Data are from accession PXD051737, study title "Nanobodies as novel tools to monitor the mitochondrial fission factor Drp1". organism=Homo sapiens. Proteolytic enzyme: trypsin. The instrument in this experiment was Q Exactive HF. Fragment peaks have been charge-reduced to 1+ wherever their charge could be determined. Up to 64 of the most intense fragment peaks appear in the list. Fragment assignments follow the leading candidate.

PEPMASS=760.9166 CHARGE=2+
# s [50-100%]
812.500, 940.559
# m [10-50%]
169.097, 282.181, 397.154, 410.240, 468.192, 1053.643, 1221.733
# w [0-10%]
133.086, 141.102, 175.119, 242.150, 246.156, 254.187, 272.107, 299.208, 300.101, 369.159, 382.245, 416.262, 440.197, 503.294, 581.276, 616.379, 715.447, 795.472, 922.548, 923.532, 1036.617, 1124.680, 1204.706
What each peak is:
175.119 y1 +R
246.156 y2 +A
416.262 y4 +GL
503.294 y5 +S
616.379 y6 +L
715.447 y7 +V
812.500 y8 +P
940.559 y9 +Q
1053.643 y10 +I
1124.680 y11 +A
1221.733 y12 +P
300.101 b3 +C[Pyro-carbamidomethyl]GV
397.154 b4 +P
468.192 b5 +A
581.276 b6 +I
795.472 y8-17
922.548 y9-18
923.532 y9-17
1036.617 y10-17
1204.706 y12-17
272.107 a3
369.159 a4
440.197 a5
141.102 int. PA-28
169.097 int. PA
242.150 int. IQ
282.181 int. PAI
410.240 int. PAIQ
Putative IDs:
#1 C[Pyro-carbamidomethyl]GVPAIQPVLSGLAR, 70%
Observed mass: 1519.819 Da